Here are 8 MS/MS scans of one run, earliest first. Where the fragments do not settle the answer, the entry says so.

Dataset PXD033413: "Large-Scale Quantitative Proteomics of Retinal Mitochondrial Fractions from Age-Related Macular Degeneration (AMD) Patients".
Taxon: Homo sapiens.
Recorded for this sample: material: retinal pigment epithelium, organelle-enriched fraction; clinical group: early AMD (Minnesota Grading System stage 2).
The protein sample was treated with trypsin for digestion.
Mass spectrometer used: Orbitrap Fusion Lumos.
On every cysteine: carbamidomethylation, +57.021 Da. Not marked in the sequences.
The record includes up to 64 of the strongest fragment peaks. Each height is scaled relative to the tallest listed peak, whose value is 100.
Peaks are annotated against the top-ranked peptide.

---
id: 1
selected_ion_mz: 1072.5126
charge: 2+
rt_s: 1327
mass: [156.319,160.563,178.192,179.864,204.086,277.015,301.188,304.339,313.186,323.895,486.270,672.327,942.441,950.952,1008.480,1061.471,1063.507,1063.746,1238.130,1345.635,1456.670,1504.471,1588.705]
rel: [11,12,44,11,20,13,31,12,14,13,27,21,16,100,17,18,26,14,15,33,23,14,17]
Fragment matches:
301.19,y3+
313.19,a3+
486.27,y5+
672.33,y7+
942.44,y21-NH3++
950.95,b21++
1008.48,y22++
1061.47,y12+
1063.51,precursor-H2O++
1345.64,y16+
1456.67,y17-NH3+
1588.71,y18+
Call: KDPSKN(deam)QGGGLSSSGAGEGQGPK
Match confidence: 0.80
Next best: KDPSKNQ(deam)GGGLSSSGAGEGQGPK [0.10]
Positional isomers that this scan does not fully resolve.

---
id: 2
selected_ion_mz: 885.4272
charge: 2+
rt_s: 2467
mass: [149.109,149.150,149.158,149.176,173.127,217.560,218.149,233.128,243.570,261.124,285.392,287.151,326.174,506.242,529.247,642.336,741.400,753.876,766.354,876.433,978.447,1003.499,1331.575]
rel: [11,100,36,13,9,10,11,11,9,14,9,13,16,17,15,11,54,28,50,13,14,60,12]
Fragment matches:
218.15,y2+
506.24,y4+
753.88,y12++
766.35,y6+
978.45,y8+
1003.50,b8+
Call: FDFRPKPDPYCQAK selected as M+1
Match confidence: 0.90
Next best: none in contention
Formula: C81H117N21O22S
Calculated monoisotopic mass: 1767.8403 Da

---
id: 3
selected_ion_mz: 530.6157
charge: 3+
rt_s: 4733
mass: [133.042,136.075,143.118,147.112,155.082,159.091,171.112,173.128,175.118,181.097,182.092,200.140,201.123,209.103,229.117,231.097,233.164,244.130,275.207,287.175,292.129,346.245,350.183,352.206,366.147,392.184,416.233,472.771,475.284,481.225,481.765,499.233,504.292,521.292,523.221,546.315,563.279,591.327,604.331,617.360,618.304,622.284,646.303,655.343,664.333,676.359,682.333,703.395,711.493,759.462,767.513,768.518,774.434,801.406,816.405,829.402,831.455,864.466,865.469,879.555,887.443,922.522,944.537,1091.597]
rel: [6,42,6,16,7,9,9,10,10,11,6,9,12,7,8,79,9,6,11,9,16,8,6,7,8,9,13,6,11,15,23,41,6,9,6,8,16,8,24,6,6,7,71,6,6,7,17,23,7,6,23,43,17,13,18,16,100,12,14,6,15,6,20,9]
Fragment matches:
143.12,internal AV-CO
147.11,y1+
171.11,internal AV
182.09,b2-H2O+
200.14,internal AK
201.12,internal VE-CO
229.12,internal VE
275.21,y2+
346.25,y3+
350.18,b4-H2O+
352.21,y6++
416.23,y8++
472.77,y9++
475.28,y4+
481.23,b5-H2O+
499.23,b5+
546.32,y10++
604.33,y5+
618.30,a6+
646.30,b6+
703.40,y6+
774.43,y7+
816.41,b8+
831.46,y8+
887.44,b9+
944.54,y9+
1091.60,y10+
Call: QAVS(-h2o)MFLGAVEEAKK
Match confidence: 0.50
Next best: none in contention

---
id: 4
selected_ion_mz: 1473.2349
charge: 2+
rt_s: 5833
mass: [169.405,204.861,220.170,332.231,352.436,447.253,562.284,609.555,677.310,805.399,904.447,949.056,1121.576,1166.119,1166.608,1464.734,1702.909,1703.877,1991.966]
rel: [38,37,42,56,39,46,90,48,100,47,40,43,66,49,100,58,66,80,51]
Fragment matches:
332.23,y3+
447.25,y4+
562.28,y5+
677.31,y6+
805.40,y7+
1166.12,y21++
1464.73,precursor-NH3++
1702.91,y15+
Call: VEEQEPELTSTPNFVVEVIKN(deam)DDGKK
Match confidence: 0.90
Next best: none in contention
Formula: C128H205N31O48
Calculated monoisotopic mass: 2944.4553 Da

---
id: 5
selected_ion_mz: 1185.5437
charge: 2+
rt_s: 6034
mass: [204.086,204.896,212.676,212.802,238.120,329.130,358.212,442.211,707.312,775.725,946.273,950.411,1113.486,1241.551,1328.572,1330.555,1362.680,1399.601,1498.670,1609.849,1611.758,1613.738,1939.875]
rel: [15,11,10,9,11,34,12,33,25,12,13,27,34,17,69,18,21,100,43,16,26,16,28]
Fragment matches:
442.21,internal PCAL
707.31,y6+
950.41,y8+
1113.49,y9+
1328.57,y11+
1399.60,y12+
1498.67,y13+
1611.76,y14+
1939.88,y17+
Call: LTESPCALVASQYGWSGNME(me)R
Match confidence: 0.30
Next best: LTESPCALVASQYGWSGNMER(me) [0.10]
Positional isomers that this scan does not fully resolve.

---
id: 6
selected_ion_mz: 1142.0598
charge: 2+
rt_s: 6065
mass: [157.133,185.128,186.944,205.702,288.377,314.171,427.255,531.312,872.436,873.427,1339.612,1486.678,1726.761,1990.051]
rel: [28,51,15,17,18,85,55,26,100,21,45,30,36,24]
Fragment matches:
157.13,a2+
185.13,b2+
314.17,b3+
427.26,b4+
531.31,y5+
872.44,y8+
1339.61,y12+
1486.68,y13+
1726.76,y15-NH3+
Call: AIELLQEFSDQHPEN(deam)AAEIK
Match confidence: 0.90
Next best: none in contention
Formula: C100H155N25O36
Calculated monoisotopic mass: 2282.1067 Da

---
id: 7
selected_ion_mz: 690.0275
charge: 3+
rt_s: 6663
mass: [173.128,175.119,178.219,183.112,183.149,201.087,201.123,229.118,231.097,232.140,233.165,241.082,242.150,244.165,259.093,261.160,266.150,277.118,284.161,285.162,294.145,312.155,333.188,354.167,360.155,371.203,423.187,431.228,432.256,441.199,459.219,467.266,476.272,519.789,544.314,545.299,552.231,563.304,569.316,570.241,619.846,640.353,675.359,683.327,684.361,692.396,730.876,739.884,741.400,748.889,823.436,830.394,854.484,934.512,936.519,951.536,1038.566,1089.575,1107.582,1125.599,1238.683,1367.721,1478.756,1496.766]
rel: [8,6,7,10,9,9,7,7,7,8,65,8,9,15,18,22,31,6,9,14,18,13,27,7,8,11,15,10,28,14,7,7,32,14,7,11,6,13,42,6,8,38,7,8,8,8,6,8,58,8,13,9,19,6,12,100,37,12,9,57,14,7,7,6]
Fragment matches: no assignments
Call: no confident match

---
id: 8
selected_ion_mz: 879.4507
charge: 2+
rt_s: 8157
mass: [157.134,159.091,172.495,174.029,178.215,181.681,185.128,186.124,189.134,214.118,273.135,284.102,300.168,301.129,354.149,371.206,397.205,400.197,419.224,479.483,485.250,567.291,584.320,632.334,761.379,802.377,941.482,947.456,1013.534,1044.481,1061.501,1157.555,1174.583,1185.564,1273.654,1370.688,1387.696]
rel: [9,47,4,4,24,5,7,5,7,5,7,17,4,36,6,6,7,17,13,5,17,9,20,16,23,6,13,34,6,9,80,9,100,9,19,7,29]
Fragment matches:
157.13,a2+
159.09,imm. W
185.13,b2+
186.12,internal NV-CO
189.13,y1+
214.12,internal NV
273.14,internal WN-CO
300.17,y2-H2O+
301.13,internal WN
371.21,b3+
400.20,internal WNV
419.22,y3+
485.25,b4+
567.29,b5-NH3+
584.32,b5+
632.33,y5+
761.38,y6+
947.46,y7+
1044.48,y8-NH3+
1061.50,y8+
1157.56,y9-NH3+
1174.58,y9+
1273.65,y10+
1387.70,y11+
Call: AIWNVINWENVTER(me)
Match confidence: 0.80
Next best: AIWNVINWENVTE(me)R [0.10]
Positional isomers that this scan does not fully resolve.